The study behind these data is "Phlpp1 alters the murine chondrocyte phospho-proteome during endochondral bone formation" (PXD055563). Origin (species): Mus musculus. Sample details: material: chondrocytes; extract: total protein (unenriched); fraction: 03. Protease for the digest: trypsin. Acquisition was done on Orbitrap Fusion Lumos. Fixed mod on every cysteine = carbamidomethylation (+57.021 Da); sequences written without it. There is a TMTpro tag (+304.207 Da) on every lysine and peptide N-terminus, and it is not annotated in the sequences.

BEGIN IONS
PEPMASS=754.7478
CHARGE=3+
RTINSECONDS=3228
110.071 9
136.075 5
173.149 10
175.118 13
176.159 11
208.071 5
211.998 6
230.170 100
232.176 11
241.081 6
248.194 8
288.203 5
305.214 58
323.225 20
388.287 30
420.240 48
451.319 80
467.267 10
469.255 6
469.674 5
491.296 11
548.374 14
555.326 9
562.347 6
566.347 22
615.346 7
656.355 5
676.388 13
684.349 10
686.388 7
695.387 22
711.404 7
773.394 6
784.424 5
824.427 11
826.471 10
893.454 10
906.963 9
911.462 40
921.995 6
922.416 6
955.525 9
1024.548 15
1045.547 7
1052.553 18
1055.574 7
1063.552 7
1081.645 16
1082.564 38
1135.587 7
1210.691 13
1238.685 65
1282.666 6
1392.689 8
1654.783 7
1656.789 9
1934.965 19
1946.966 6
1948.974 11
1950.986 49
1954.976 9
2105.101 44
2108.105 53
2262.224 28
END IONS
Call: DKEQELSEEDK - 0.99
Modified residues: only the fixed ones; Molecular formula: C78[13C]21H163N17[15N]6O35; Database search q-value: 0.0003; Protein's organism: Mus musculus; Observed mass: 2261.222 Da
Interpreted peaks:
ion	m/z
y1	451.319
y2	566.347
y3	695.387
y4	824.427
y5	911.462
y6	1024.548
y10^2	921.995
b1	420.240
b3^2	491.296
b4^2	555.326
b5	1238.685
b6^2	676.388
b8^2	784.424
y5-H2O	893.454
y7-H2O	1135.587
y9-H2O	1392.689
a5	1210.691
precursor	2262.224
intact tag	305.214